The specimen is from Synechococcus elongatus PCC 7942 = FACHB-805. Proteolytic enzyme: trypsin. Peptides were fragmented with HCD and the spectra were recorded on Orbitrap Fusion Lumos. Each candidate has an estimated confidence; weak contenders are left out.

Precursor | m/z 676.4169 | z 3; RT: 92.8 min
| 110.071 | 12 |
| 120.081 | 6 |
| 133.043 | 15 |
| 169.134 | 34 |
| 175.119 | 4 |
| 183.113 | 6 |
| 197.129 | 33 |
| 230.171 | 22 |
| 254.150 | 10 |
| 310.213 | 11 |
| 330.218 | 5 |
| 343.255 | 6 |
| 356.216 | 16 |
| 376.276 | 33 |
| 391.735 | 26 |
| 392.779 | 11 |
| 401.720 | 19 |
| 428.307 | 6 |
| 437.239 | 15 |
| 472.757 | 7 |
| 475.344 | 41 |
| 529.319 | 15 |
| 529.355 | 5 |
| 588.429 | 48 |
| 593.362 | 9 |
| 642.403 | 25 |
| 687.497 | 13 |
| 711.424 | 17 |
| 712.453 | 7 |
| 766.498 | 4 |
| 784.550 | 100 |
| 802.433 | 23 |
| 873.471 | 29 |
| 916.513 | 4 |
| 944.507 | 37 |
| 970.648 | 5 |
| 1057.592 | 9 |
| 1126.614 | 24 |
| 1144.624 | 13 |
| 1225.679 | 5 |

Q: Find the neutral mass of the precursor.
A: The expression (m/z − 1.00728) × 3 evaluates to 2026.229 Da.

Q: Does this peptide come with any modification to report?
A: Yes. The peptide carries the following: a TMT 6/10/11-plex tag on the N-terminus, carbamidomethylation on C5 and a TMT 6/10/11-plex tag on K15.

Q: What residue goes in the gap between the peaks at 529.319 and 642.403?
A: The residue mass of leucine or isoleucine (L/I) is 113.084, which matches the gap of 113.084.

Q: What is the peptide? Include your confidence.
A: (tmt)-IGELC(cam)AALSVPVIVK(tmt) - 99%

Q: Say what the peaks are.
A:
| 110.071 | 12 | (?)
| 120.081 | 6 | (?)
| 133.043 | 15 | (Imm-C(cam))
| 169.134 | 34 | (internal VP-28)
| 175.119 | 4 | (?)
| 183.113 | 6 | (?)
| 197.129 | 33 | (internal VP)
| 230.171 | 22 | (whole tag)
| 254.150 | 10 | (?)
| 310.213 | 11 | (internal PVI)
| 330.218 | 5 | (?)
| 343.255 | 6 | (b1)
| 356.216 | 16 | (?)
| 376.276 | 33 | (y1)
| 391.735 | 26 | (?)
| 392.779 | 11 | (y5^2+)
| 401.720 | 19 | (?)
| 428.307 | 6 | (?)
| 437.239 | 15 | (?)
| 472.757 | 7 | (?)
| 475.344 | 41 | (y2)
| 529.319 | 15 | (b3)
| 529.355 | 5 | (?)
| 588.429 | 48 | (y3)
| 593.362 | 9 | (?)
| 642.403 | 25 | (b4)
| 687.497 | 13 | (y4)
| 711.424 | 17 | (?)
| 712.453 | 7 | (?)
| 766.498 | 4 | (?)
| 784.550 | 100 | (y5)
| 802.433 | 23 | (b5)
| 873.471 | 29 | (b6)
| 916.513 | 4 | (a7)
| 944.507 | 37 | (b7)
| 970.648 | 5 | (y7)
| 1057.592 | 9 | (b8)
| 1126.614 | 24 | (b9-18)
| 1144.624 | 13 | (b9)
| 1225.679 | 5 | (b10-18)

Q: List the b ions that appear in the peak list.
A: b1, b3, b4, b5, b6, b7, b8 and b9.

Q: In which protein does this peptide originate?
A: Isopentenyl-diphosphate delta-isomerase (fni, Q5N019, Synechococcus sp.), residues 184 to 198.